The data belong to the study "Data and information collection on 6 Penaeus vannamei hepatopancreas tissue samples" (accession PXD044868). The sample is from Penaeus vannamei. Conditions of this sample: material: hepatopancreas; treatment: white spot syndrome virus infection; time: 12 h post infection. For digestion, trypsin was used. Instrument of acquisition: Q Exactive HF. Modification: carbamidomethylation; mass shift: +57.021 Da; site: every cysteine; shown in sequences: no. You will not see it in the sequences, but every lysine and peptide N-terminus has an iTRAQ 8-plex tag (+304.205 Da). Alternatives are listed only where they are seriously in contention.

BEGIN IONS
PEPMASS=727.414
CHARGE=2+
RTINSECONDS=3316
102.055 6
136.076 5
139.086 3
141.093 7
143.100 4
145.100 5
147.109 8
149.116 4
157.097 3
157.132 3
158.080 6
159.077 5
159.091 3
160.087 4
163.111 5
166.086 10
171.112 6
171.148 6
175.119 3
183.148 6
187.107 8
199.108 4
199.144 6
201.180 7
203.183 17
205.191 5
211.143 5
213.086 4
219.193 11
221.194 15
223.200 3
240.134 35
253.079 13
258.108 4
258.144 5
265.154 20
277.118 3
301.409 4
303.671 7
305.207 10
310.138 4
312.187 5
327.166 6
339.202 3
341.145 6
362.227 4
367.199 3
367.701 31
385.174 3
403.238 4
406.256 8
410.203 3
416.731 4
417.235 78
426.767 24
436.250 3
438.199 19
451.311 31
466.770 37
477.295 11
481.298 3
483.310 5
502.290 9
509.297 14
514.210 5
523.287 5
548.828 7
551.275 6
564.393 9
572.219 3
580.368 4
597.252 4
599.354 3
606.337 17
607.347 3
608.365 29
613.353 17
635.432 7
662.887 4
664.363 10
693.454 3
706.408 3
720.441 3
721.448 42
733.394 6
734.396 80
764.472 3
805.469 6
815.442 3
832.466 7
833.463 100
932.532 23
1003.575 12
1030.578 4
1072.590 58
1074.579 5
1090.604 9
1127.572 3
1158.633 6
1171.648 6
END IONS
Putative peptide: TAEQVVASVVF
Assignment confidence: secure
Competing matches: none
Mods: only the fixed ones
Chemical formula: C59[13C]7H108N15[15N]O20
Monoisotopic mass: 1452.8131 Da
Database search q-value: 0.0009
Protein match: Thioredoxin domain-containing protein (C7M84_013348, A0A3R7NWA5)
Location: 228-238
Species: Penaeus vannamei
Measured neutral mass: 1452.813 Da
Termini: one end was not made by the enzyme
Order taken from the database: none
Fragment matches:
102.055  imm E
166.086  y1
240.134  internal VAS-H2O
258.144  internal VAS
265.154  y2
406.256  b1
477.295  b2
606.337  b3
734.396  b4
805.469  a5
815.442  b5-H2O
833.463  b5
932.532  b6
1003.575  b7
1072.590  b8-H2O
1090.604  b8
1171.648  b9-H2O